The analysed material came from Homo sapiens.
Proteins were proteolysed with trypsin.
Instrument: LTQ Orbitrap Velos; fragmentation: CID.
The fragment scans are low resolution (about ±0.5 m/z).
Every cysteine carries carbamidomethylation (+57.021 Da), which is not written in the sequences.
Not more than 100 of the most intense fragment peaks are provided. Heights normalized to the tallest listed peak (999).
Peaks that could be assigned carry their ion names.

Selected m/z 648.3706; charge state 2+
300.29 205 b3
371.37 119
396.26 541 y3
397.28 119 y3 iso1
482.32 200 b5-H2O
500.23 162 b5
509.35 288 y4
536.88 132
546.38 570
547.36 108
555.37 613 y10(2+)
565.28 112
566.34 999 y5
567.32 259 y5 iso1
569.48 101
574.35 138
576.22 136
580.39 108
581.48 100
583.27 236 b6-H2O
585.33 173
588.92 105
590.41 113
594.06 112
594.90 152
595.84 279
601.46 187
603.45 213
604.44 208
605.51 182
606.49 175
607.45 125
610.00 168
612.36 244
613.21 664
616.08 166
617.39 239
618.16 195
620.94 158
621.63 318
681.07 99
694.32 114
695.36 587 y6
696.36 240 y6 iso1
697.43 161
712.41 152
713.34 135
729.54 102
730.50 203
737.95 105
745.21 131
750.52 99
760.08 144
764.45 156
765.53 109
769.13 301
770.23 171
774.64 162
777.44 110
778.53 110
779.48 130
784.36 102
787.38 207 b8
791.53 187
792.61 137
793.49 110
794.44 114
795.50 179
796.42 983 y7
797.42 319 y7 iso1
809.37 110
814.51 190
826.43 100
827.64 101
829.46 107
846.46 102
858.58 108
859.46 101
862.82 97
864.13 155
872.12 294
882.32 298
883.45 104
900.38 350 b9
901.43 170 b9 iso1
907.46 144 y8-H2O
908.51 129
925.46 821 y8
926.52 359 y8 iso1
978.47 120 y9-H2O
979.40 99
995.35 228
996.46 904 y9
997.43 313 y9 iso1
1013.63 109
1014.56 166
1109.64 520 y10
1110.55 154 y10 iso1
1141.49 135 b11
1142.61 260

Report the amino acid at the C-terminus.
Lysine, K.

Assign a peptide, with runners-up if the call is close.
SVLAETEGILQK[Label:13C(6)15N(2)]
Assignment confidence: near certain, 99%